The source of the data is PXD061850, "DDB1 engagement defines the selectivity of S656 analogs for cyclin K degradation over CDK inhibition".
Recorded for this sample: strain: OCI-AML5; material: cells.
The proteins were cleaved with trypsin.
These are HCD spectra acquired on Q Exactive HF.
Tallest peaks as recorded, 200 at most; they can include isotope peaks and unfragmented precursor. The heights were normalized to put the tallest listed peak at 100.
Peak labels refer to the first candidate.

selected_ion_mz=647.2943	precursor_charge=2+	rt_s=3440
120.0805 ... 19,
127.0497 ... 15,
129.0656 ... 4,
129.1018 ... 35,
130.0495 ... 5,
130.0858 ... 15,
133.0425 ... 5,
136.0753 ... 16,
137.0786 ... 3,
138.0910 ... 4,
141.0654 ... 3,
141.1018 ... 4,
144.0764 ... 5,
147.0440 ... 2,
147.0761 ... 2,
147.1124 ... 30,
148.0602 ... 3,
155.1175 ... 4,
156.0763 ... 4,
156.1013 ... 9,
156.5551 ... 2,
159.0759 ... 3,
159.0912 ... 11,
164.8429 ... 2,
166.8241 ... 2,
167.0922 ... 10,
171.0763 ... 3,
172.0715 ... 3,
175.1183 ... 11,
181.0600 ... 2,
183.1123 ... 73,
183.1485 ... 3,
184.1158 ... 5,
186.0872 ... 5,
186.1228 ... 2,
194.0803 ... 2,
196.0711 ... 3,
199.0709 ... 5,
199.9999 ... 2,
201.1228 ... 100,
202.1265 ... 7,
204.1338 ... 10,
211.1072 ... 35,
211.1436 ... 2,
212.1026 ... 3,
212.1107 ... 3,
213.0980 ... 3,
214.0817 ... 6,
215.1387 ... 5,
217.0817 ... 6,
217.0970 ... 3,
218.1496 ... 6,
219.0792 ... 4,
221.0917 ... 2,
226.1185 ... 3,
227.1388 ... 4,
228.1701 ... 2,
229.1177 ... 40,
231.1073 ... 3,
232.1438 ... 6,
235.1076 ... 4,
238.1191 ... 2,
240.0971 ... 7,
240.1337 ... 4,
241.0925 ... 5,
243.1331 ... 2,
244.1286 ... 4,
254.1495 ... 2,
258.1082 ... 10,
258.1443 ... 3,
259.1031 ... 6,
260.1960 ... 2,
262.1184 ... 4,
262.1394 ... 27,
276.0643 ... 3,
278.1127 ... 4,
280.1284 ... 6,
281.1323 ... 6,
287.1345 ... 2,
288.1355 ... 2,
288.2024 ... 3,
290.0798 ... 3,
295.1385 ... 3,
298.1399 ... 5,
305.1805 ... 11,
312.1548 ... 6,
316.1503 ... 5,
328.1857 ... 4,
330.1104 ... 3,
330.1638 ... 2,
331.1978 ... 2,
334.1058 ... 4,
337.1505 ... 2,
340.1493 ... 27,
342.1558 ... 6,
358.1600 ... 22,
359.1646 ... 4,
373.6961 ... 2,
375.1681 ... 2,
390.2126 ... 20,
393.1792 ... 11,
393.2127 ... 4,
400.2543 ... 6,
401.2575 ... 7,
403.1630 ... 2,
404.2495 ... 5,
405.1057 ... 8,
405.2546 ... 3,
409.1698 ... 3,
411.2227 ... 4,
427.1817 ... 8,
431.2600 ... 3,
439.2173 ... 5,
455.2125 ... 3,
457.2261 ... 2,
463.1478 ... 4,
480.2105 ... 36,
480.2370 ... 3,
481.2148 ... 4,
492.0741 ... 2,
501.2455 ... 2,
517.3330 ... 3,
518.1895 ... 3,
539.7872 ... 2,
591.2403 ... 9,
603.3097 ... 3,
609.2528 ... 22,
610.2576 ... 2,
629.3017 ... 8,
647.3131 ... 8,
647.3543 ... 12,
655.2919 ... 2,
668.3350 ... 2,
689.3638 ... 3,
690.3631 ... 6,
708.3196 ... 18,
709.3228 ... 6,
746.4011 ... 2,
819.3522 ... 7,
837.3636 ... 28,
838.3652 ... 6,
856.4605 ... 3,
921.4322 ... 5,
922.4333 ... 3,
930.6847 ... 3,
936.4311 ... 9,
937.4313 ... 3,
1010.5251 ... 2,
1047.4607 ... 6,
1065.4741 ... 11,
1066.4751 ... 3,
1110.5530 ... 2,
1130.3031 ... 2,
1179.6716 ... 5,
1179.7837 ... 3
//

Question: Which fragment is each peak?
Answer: 147.1124 (y1 +K); 262.1394 (y2 +D); 393.1792 (y3 +M); 480.2105 (y4 +S); 609.2528 (y5 +E); 708.3196 (y6 +V); 837.3636 (y7 +E); 936.4311 (y8 +V); 1065.4741 (y9 +E); 229.1177 (b2 +EV); 358.1600 (b3 +E); 457.2261 (b4 +V); 129.1018 (y1-H2O); 130.0858 (y1-NH3); 244.1286 (y2-H2O); 375.1681 (y3-H2O); 591.2403 (y5-H2O); 819.3522 (y7-H2O); 1047.4607 (y9-H2O); 211.1072 (b2-H2O); 340.1493 (b3-H2O); 439.2173 (b4-H2O); 201.1228 (a2); 330.1638 (a3); 199.0709 (internal ES-H2O); 217.0817 (internal ES); 219.0792 (internal SM); 298.1399 (internal VES-H2O); 316.1503 (internal VES); 328.1857 (internal VEV); 334.1058 (internal SMD); 463.1478 (internal ESMD); 202.1265 (a2 13C); 212.1107 (b2-H2O 13C); 359.1646 (b3 13C); 481.2148 (y4 13C); 610.2576 (y5 13C); 709.3228 (y6 13C); 838.3652 (y7 13C); 937.4313 (y8 13C); 1066.4751 (y9 13C)

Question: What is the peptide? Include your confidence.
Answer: EVEVEVESMDK, 0.90

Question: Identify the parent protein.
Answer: Staphylococcal nuclease domain-containing protein 1 (SND1, Q7KZF4), residues 593 to 603.